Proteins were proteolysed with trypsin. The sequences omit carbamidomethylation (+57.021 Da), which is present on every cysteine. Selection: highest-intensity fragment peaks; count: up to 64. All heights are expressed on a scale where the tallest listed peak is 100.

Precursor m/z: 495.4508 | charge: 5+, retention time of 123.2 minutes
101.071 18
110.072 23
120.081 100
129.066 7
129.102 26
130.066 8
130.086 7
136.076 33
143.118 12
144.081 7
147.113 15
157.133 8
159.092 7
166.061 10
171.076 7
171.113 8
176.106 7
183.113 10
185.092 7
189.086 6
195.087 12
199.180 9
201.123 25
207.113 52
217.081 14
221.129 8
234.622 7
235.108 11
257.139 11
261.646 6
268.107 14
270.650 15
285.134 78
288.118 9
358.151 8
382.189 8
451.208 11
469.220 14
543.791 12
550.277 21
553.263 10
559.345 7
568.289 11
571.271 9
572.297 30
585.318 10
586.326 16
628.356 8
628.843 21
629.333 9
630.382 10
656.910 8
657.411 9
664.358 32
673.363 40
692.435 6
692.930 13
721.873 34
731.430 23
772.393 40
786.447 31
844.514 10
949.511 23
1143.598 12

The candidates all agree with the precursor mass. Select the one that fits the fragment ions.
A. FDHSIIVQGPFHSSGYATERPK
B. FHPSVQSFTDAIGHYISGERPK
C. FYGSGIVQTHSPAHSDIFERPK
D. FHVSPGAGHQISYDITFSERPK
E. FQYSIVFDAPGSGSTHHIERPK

Answer: B (FHPSVQSFTDAIGHYISGERPK).

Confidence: 99%
Assignments:
imm Q	101.071
imm H	110.072
imm F	120.081
y1-H2O	129.102
y1-NH3	130.086
imm Y	136.076
internal IG-CO	143.118
y1	147.113
internal IG	171.113
internal IS-H2O	183.113
internal PS	185.092
internal TD-CO	189.086
internal GH	195.087
internal IS	201.123
internal SF-CO	207.113
internal TD	217.081
internal SF	235.108
a2	257.139
b2	285.134
internal TDA	288.118
internal GHY	358.151
b3	382.189
b4-H2O	451.208
b4	469.220
y9^2	543.791
b5-H2O	550.277
b5	568.289
y10^2	572.297
y5	586.326
y11^2	628.843
y12^2	664.358
y6	673.363
y13^2	721.873
y14^2	772.393
y7	786.447
y8	949.511
y10	1143.598
Probably mixed in: EVENVAITALEGLK, 3+, precursor 495.94. Ions: y5 559.345, b5 571.271, y6 630.382, y7 731.430, y8 844.514